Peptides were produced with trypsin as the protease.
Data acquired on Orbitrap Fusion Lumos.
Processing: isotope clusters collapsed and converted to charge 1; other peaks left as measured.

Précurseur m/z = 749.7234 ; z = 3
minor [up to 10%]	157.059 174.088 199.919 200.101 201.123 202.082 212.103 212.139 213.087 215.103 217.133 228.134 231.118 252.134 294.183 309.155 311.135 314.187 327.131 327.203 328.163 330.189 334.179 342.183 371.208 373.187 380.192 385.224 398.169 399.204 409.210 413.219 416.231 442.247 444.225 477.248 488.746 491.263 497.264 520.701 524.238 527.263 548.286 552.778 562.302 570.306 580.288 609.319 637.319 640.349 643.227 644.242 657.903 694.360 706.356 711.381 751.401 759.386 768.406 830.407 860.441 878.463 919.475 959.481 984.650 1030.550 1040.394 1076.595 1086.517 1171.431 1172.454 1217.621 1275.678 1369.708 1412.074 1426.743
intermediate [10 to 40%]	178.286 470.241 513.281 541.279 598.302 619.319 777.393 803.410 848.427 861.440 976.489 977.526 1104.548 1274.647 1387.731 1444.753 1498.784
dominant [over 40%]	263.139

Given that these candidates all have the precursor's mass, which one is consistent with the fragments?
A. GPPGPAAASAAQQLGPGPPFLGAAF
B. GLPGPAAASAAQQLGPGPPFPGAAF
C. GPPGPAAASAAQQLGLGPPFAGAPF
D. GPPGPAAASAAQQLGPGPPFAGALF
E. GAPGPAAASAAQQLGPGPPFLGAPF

C
b and y ions with a match: 13 for A, 5 for B, 19 for C, 13 for D and 3 for E.

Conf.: 0.99
Fragment matches: y2 (263.139); y8 (803.410); b11 (848.427); internal PPFAGA (541.279); b15 (1274.647); b13 (1104.548); b12 (976.489); internal PPFAG (470.241); b8 (619.319); b16 (1387.731); b10 (777.393); b17 (1444.753); internal PPF (342.183); b7 (548.286); b14 (1217.621); b13-18 (1086.517); internal PPFA (413.219); b16-18 (1369.708); b9 (706.356); b17-18 (1426.743); y9 (860.441); b6 (477.248); b3 (252.134); y11 (1030.550); internal GPPF (399.204); internal GLG (228.134); b4 (309.155); b11-18 (830.407); y4-18 (373.187); internal PFAGA (444.225); b10-18 (759.386); y3 (334.179); internal AQQ (328.163); internal PPGPAA (491.263); internal AQ (200.101)